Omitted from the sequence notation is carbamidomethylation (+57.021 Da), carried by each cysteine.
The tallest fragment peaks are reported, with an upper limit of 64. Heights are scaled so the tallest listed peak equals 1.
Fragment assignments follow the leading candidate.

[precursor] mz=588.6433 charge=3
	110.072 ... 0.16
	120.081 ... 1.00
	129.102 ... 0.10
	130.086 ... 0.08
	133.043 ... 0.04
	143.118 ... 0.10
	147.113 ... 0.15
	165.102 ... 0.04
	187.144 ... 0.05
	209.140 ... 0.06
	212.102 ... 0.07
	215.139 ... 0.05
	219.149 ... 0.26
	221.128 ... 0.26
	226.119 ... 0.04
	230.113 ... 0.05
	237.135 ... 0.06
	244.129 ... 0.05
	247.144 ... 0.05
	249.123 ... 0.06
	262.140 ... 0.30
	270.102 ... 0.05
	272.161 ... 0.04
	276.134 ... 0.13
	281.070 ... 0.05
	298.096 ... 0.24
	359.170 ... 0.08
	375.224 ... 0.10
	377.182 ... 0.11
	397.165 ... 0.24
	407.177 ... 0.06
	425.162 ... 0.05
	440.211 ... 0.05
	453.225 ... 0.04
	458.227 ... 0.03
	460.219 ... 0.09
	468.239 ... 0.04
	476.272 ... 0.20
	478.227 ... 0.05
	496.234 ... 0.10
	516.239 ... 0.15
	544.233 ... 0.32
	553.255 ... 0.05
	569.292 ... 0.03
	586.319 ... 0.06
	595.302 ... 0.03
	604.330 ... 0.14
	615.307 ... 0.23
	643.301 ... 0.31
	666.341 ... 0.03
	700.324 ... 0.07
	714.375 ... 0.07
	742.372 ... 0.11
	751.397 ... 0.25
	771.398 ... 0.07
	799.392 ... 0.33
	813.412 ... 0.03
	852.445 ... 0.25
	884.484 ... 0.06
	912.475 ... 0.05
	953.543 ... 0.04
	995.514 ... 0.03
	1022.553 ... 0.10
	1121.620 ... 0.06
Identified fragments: y1 +K (147.113), y2 +D (262.140), y3 +I (375.224), y4 +T (476.272), y5 +Q (604.330), y6 +F (751.397), y7 +T (852.445), y9 +GI (1022.553), y10 +V (1121.620), b2 +FV (247.144), b3 +C (407.177), b4 +H (544.233), b5 +V (643.301), b6 +V (742.372), b7 +G (799.392), b8 +I (912.475), y1-H2O (129.102), y1-NH3 (130.086), y2-H2O (244.129), y5-H2O (586.319), b9-H2O (995.514), a2 (219.149), a4 (516.239), a5 (615.307), a6 (714.375), a7 (771.398), a8 (884.484), IT-CO internal (187.144), HV-CO internal (209.140), QT-H2O internal (212.102), IT internal (215.139), TF-CO internal (221.128), QT internal (230.113), HV internal (237.135), TF internal (249.123), CH-CO internal (270.102), GIT internal (272.161), FQ internal (276.134), CH internal (298.096), TFQ-H2O internal (359.170), TFQ internal (377.182), VCH internal (397.165), QTID internal (458.227), TFQT internal (478.227), VCHV internal (496.234), imm H (110.072), imm F (120.081), imm C(cam) (133.043)
Best candidate: FVCHVVGITFQTIDK
How sure: 99%
Formula: C81H126N20O22S
Error: +0.3 ppm
Neutral mass: 1762.908 Da
Stretches of unproven order: F1-V2

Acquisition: Species listed for the study: Spodoptera frugiperda and Trichoplusia ni. Sample details: strain: Sf21; material: cells; extract: tryptic peptides, high pH reversed-phase prefractionated; method: MaxQuant Andromeda peak list, HCD FTMS. Enzyme: trypsin. Where isotope peaks gave a fragment's charge, it was converted to its singly charged m/z.